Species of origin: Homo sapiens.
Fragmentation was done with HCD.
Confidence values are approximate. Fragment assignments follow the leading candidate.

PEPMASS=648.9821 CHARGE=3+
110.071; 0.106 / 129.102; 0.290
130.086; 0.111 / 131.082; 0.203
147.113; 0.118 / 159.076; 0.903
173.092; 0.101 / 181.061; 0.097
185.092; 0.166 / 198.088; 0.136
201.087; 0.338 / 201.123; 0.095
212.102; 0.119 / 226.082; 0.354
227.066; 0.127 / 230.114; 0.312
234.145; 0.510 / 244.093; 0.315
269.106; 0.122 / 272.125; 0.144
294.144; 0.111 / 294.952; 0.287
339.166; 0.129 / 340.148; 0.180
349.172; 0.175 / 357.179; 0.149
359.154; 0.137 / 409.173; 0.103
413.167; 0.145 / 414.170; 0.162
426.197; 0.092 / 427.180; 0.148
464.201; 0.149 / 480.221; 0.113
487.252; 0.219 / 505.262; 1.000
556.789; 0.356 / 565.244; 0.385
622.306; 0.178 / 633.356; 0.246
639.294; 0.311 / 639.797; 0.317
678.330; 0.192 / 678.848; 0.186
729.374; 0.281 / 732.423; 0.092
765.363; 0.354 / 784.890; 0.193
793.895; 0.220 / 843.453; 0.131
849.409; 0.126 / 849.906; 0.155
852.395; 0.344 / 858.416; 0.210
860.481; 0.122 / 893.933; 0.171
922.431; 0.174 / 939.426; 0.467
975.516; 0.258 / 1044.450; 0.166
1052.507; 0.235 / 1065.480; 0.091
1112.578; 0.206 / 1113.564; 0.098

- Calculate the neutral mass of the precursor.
  Multiplying (m/z − 1.00728) by 3 gives a neutral mass of 1943.924 Da.

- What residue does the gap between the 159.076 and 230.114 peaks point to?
  Taking the difference yields 71.038, in agreement with alanine (A), residue mass 71.037.

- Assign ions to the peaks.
  147.113: y1 | 234.145: y2 | 505.262: y5 | 633.356: y6 | 732.423: y7 | 860.481: y8 | 975.516: y9 | 1112.578: y10 | 556.789: y10(2+) | 622.306: y11(2+) | 678.848: y12(2+) | 729.374: y13(2+) | 793.895: y14(2+) | 858.416: y15(2+) | 893.933: y16(2+) | 159.076: b2 | 230.114: b3 | 359.154: b4 | 129.102: y1-H2O | 130.086: y1-NH3 | 487.252: y5-H2O | 843.453: y8-NH3 | 784.890: y14-H2O(2+) | 849.409: y15-H2O(2+) | 849.906: y15-NH3(2+) | 212.102: b3-H2O | 131.082: a2 | 173.092: AE-CO internal | 185.092: PS internal | 201.087: AE internal | 269.106: MH internal | 272.125: PSS internal | 480.221: HDQV internal | 110.071: imm. H

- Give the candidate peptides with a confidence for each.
    TGAEETLMHDQVKPSSSK | 0.99
Likely also present: QDLSSSLTDDSK (2+), giving 244.093: b2 | 349.172: y3 | 357.179: b3 | 464.201: y4 | 565.244: y5 | 678.330: y6 | 765.363: y7 | 852.395: y8 | 939.426: y9 | 1052.507: y10